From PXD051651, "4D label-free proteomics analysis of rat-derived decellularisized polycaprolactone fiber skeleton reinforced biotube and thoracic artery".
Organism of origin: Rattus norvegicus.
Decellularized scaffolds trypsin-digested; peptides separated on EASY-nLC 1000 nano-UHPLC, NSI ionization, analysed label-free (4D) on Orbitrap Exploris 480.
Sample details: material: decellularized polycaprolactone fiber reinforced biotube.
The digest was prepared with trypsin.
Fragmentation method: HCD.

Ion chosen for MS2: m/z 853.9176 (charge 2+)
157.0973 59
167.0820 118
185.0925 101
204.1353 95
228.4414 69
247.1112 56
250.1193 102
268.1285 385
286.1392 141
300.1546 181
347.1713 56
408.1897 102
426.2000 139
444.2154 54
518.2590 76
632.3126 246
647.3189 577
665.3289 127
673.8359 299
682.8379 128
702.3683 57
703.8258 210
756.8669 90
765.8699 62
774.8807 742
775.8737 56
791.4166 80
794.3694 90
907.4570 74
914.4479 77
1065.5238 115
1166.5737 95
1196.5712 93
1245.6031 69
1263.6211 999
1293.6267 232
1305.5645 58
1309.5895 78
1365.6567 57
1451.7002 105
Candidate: SAPSTPTGTLEFAGGEGK (prob. 0.99)
Mods: none
Chemical formula: C73H115N19O28
Calculated monoisotopic mass: 1705.8159 Da
Precursor mass error: +2.8 ppm
Bonds covered: 11 of 17
Protein: AHNAK nucleoprotein (Ahnak, A0ABK0LFP9)
Position in protein: 5585-5602
Order not shown by the fragments: S1-A2, G8-T9, A13-E16, G17-K18
Assigned peaks:
mz,ion
204.1353,y2
518.2590,y6
665.3289,y7
794.3694,y8
907.4570,y9
1065.5238,y11
1166.5737,y12
1263.6211,y13
632.3126,y13++
682.8379,y14++
1451.7002,y15
774.8807,y16++
444.2154,b5
647.3189,y7-H2O
1245.6031,y13-H2O
673.8359,y14-H2O++
765.8699,y16-H2O++
426.2000,b5-H2O
157.0973,internal-PS-CO
167.0820,internal-PS-H2O
185.0925,internal-PS
268.1285,internal-PST-H2O
286.1392,internal-PST
300.1546,internal-TPT